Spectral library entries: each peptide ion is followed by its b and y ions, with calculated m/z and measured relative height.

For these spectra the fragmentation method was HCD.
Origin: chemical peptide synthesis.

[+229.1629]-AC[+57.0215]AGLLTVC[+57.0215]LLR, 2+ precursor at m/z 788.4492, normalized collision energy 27
[
• 175.119 → 100 (y1+)
• 301.207 → 99 (b1+)
• 461.238 → 41 (b2+)
• 532.275 → 42 (b3+)
• 561.318 → 22 (y4+)
• 702.381 → 27 (b5+)
• 761.434 → 31 (y6+)
• 815.465 → 59 (b6+)
• 874.518 → 39 (y7+)
• 916.512 → 39 (b7+)
• 1044.623 → 38 (y9+)
• 1115.661 → 25 (y10+)
• 1175.611 → 38 (b9+)
• 1275.691 → 49 (y11+)
• 1401.780 → 25 (b11+)
]

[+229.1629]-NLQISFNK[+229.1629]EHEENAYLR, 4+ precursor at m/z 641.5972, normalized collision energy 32
[
• 175.119 → 35 (y1+)
• 344.213 → 18 (b1+)
• 451.266 → 11 (y3+)
• 457.297 → 26 (b2+)
• 516.249 → 36 (y8++)
• 522.303 → 16 (y4+)
• 557.319 → 64 (b10+++)
• 585.356 → 100 (b3+)
• 593.639 → 9 (y12+++)
• 600.333 → 75 (b11+++)
• 622.650 → 24 (y13+++)
• 636.346 → 56 (y5+)
• 643.347 → 31 (b12+++)
• 681.362 → 15 (b13+++)
• 698.440 → 31 (b4+)
• 702.424 → 17 (b8++)
• 705.041 → 29 (b14+++)
• 759.399 → 27 (y10++)
• 765.389 → 50 (y6+)
• 766.945 → 68 (b9++)
• 785.472 → 16 (b5+)
• 816.421 → 32 (y11++)
• 835.475 → 29 (b10++)
• 889.955 → 33 (y12++)
• 894.432 → 43 (y7+)
• 933.471 → 57 (y13++)
• 990.013 → 22 (y14++)
• 1031.490 → 19 (y8+)
]

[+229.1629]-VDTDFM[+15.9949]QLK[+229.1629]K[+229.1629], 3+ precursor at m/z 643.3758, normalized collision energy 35
[
• 329.239 → 42 (b1+)
• 367.270 → 8 (y2++)
• 376.276 → 53 (y1+)
• 423.812 → 16 (y3++)
• 444.266 → 74 (b2+)
• 487.842 → 21 (y4++)
• 545.313 → 10 (b3+)
• 561.359 → 3 (y5++)
• 634.894 → 22 (y6++)
• 660.340 → 100 (b4+)
• 733.534 → 16 (y2+)
• 742.931 → 6 (y8++)
• 776.926 → 5 (b9++)
• 800.444 → 7 (y9++)
• 807.409 → 15 (b5+)
• 974.676 → 4 (y4+)
]

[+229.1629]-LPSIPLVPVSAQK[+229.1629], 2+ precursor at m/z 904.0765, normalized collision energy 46
[
• 343.254 → 100 (b1+)
• 376.276 → 31 (y1+)
• 440.307 → 13 (b2+)
• 504.334 → 19 (y2+)
• 527.339 → 50 (b3+)
• 575.371 → 14 (y3+)
• 640.423 → 23 (b4+)
• 662.403 → 26 (y4+)
• 737.476 → 2 (b5+)
• 761.472 → 4 (y5+)
• 850.560 → 6 (b6+)
• 858.525 → 39 (y6+)
• 949.628 → 2 (b7+)
• 957.593 → 3 (y7+)
• 1167.730 → 2 (y9+)
]

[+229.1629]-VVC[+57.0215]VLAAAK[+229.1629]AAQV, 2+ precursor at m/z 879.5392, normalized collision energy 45
[
• 329.239 → 100 (b1+)
• 428.307 → 45 (b2+)
• 588.338 → 52 (b3+)
• 685.933 → 5 (b9++)
• 687.406 → 28 (b4+)
• 721.452 → 2 (b10++)
• 745.477 → 4 (y5+)
• 800.490 → 20 (b5+)
• 816.514 → 3 (y6+)
• 871.527 → 18 (b6+)
• 887.551 → 2 (y7+)
• 942.564 → 10 (b7+)
• 958.588 → 2 (y8+)
• 1013.602 → 4 (b8+)
• 1071.672 → 2 (y9+)
]

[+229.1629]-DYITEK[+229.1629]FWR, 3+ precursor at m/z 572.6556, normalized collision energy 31
[
• 175.119 → 65 (y1+)
• 345.197 → 28 (b1+)
• 361.198 → 5 (y2+)
• 433.266 → 40 (y4++)
• 497.787 → 3 (y5++)
• 508.260 → 22 (b2+)
• 548.311 → 10 (y6++)
• 604.853 → 78 (y7++)
• 621.345 → 19 (b3+)
• 678.384 → 100 (b7++)
• 686.385 → 62 (y8++)
• 722.392 → 6 (b4+)
• 771.424 → 82 (b8++)
• 851.435 → 14 (b5+)
• 1095.615 → 3 (y6+)
]

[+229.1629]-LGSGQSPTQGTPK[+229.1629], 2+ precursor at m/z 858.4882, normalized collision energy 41
[
• 343.254 → 23 (b1+)
• 376.276 → 18 (y1+)
• 400.276 → 14 (b2+)
• 473.328 → 100 (y2+)
• 487.308 → 14 (b3+)
• 544.329 → 15 (b4+)
• 574.376 → 7 (y3+)
• 631.398 → 14 (y4+)
• 672.388 → 34 (b5+)
• 759.420 → 33 (b6+)
• 856.473 → 1 (b7+)
• 860.504 → 3 (y6+)
• 957.557 → 16 (y7+)
• 1044.589 → 3 (y8+)
• 1085.579 → 6 (b9+)
• 1142.600 → 7 (b10+)
• 1243.648 → 4 (b11+)
• 1373.722 → 2 (y12+)
]

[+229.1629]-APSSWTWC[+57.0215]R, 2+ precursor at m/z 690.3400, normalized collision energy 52
[
• 175.119 → 59 (y1+)
• 301.207 → 100 (b1+)
• 335.150 → 15 (y2+)
• 398.260 → 7 (b2+)
• 485.292 → 19 (b3+)
• 521.229 → 8 (y3+)
• 572.324 → 32 (b4+)
• 622.277 → 4 (y4+)
• 758.403 → 3 (b5+)
• 808.356 → 2 (y5+)
• 982.420 → 2 (y7+)
• 1079.473 → 1 (y8+)
]

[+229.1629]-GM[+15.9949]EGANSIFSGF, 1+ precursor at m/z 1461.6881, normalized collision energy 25
[
• 287.192 → 4 (b1+)
• 434.227 → 11 (b2+)
• 457.208 → 1 (y4+)
• 563.270 → 30 (b3+)
• 620.291 → 9 (b4+)
• 691.328 → 28 (b5+)
• 771.367 → 1 (y7+)
• 805.371 → 35 (b6+)
• 892.403 → 39 (b7+)
• 899.426 → 1 (y9+)
• 1005.487 → 100 (b8+)
• 1028.468 → 2 (y10+)
• 1152.556 → 67 (b9+)
• 1239.588 → 43 (b10+)
• 1296.609 → 21 (b11+)
]

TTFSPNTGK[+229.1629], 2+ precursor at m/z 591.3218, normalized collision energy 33
[
• 203.103 → 19 (b2+)
• 324.698 → 2 (y4++)
• 350.171 → 6 (b3+)
• 373.224 → 81 (y5++)
• 376.276 → 6 (y1+)
• 416.740 → 22 (y6++)
• 433.297 → 28 (y2+)
• 437.203 → 10 (b4+)
• 490.274 → 2 (y7++)
• 534.256 → 1 (b5+)
• 534.345 → 23 (y3+)
• 648.388 → 17 (y4+)
• 745.441 → 100 (y5+)
• 832.473 → 26 (y6+)
• 979.541 → 9 (y7+)
]